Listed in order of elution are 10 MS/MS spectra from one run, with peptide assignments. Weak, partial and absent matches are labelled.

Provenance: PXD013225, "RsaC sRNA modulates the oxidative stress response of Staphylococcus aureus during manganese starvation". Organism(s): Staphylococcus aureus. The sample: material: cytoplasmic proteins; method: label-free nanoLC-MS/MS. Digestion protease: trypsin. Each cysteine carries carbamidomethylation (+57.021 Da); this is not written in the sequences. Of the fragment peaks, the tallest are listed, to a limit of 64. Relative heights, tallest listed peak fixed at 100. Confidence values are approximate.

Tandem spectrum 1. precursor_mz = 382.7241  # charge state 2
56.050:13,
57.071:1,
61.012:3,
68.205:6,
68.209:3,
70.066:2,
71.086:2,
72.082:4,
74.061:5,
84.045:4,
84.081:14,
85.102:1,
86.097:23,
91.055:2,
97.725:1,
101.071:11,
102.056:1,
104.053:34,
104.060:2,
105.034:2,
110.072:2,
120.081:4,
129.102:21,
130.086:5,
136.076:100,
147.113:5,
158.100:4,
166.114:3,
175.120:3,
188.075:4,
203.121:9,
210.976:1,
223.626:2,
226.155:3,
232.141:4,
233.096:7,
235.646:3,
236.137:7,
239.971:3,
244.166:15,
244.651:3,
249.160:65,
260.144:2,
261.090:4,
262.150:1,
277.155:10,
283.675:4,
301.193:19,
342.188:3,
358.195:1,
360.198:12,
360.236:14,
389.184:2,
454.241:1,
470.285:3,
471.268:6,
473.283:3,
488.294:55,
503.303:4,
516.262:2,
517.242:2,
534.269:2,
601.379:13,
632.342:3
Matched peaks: -
Putative IDs: no peptide assigned

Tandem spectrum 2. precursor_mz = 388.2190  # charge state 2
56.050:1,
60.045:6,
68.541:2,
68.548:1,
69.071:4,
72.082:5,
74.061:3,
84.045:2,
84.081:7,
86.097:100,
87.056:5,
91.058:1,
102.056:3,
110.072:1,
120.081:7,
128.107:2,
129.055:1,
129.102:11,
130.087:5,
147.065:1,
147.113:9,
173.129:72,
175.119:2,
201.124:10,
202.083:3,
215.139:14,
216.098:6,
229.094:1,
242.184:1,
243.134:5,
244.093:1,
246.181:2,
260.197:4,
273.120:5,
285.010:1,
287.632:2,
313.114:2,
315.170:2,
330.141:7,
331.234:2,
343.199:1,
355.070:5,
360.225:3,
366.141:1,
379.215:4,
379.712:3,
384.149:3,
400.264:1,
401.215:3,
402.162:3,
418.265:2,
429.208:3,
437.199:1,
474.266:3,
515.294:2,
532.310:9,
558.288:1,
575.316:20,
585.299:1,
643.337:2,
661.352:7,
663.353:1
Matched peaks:
m/z 147.113: y1
m/z 246.181: y2
m/z 360.225: y3
m/z 474.266: y4
m/z 575.316: y5
m/z 201.124: b2
m/z 129.102: y1-H2O
m/z 130.087: y1-NH3
m/z 343.199: y3-NH3
m/z 558.288: y5-NH3
m/z 60.045: a1
m/z 173.129: a2
m/z 379.215: p-H2O++
m/z 215.139: internal-LT
m/z 216.098: internal-TN
m/z 229.094: internal-NN
m/z 330.141: internal-TNN
m/z 429.208: internal-TNNV
m/z 72.082: immonium V
m/z 74.061: immonium T
m/z 84.081: immonium K-NH3
m/z 86.097: immonium L/I
m/z 87.056: immonium N
Putative IDs:
#1 SLTNNVK, favoured

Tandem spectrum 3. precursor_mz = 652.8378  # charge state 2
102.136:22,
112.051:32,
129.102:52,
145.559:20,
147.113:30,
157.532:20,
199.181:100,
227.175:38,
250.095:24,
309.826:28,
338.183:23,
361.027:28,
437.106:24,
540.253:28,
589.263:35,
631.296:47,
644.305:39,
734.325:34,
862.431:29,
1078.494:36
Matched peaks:
m/z 147.113: y1
m/z 734.325: y6
m/z 862.431: y7
m/z 1078.494: y9
m/z 227.175: b2
m/z 129.102: y1-H2O
m/z 199.181: a2
Putative IDs:
#1 LLDTKETENNK, probable

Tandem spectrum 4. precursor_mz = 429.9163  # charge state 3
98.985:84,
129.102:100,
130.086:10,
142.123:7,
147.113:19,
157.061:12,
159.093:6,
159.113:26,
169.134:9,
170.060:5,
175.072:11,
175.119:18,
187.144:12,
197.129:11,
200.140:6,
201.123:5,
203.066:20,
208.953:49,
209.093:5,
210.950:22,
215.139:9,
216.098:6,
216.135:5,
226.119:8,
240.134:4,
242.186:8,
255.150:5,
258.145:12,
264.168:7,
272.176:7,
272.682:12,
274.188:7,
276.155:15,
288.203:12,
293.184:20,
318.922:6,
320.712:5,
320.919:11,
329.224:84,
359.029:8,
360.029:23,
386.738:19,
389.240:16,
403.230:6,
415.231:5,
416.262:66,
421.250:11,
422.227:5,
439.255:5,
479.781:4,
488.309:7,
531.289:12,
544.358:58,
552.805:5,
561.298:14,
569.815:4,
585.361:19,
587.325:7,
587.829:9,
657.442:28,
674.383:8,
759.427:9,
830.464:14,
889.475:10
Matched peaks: -
Putative IDs: unidentified
Seems to contain ions of: LTNKASSPVIEK (3+, m/z 429.58): y1 147.113, b2 215.139, y2 276.155, y3 389.240, y4 488.309, y5 585.361, y7 759.427, y8 830.464

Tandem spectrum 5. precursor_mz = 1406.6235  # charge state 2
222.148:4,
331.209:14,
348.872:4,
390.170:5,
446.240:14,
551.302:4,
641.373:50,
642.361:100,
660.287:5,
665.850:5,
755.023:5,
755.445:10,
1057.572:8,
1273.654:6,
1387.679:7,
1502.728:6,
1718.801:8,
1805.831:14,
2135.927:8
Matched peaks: -
Putative IDs: none found

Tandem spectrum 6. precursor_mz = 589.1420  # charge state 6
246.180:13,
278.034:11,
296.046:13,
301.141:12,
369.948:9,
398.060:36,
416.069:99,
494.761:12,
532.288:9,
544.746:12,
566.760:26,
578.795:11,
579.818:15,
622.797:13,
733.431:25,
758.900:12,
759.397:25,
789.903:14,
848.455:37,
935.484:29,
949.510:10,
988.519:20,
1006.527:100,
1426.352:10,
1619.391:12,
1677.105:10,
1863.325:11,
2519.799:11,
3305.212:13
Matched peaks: -
Putative IDs: not identified

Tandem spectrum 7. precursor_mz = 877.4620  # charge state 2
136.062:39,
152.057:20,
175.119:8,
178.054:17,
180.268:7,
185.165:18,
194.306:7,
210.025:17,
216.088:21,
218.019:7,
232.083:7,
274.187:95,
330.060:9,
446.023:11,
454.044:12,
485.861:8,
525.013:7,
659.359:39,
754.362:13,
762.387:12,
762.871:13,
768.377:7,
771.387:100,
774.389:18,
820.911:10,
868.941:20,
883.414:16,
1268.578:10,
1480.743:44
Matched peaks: -
Putative IDs: no peptide assigned

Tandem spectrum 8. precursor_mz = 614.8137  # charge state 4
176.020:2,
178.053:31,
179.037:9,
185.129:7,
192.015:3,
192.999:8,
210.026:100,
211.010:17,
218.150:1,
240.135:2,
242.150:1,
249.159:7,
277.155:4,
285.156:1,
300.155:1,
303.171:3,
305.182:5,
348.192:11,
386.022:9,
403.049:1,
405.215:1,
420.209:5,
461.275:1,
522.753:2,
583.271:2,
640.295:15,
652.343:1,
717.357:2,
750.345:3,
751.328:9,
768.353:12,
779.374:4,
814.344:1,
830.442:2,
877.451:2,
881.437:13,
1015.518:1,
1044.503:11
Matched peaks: -
Putative IDs: no confident match

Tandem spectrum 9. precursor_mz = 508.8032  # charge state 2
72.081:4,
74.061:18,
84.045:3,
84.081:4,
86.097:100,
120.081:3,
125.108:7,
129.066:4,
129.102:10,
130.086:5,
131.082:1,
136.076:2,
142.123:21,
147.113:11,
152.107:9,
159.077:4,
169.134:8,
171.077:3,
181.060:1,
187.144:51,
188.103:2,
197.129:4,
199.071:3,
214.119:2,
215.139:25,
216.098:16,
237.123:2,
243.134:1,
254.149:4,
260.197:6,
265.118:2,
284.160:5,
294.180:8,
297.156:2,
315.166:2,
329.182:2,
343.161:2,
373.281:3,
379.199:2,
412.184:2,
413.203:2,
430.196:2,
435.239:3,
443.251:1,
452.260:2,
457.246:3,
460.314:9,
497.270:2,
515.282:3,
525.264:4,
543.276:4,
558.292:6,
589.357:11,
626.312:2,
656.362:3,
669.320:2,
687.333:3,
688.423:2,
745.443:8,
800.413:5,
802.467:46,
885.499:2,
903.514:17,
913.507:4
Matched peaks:
m/z 147.113: y1
m/z 260.197: y2
m/z 460.314: y4
m/z 802.467: y7
m/z 903.514: y8
m/z 452.260: y8++
m/z 215.139: b2
m/z 129.102: y1-H2O
m/z 130.086: y1-NH3
m/z 885.499: y8-H2O
m/z 443.251: y8-H2O++
m/z 197.129: b2-H2O
m/z 187.144: a2
m/z 329.182: internal-TIN
m/z 343.161: internal-IND
m/z 430.196: internal-NDLS
m/z 74.061: immonium T
m/z 84.081: immonium K-NH3
m/z 86.097: immonium L/I
Putative IDs:
#1 ITINDLSIK, favoured

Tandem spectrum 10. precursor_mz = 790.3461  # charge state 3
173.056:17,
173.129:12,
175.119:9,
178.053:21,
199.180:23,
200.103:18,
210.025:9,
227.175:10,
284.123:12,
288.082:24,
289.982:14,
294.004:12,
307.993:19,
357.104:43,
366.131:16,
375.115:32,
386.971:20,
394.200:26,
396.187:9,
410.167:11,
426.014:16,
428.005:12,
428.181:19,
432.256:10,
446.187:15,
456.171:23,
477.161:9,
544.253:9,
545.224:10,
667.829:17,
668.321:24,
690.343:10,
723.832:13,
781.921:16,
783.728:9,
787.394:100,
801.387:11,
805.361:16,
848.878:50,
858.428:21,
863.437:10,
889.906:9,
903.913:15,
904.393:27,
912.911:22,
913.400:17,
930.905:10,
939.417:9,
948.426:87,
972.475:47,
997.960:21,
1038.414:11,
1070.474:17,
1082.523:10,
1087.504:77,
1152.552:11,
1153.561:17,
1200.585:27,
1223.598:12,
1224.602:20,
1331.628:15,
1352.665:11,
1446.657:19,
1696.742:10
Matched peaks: -
Putative IDs: unknown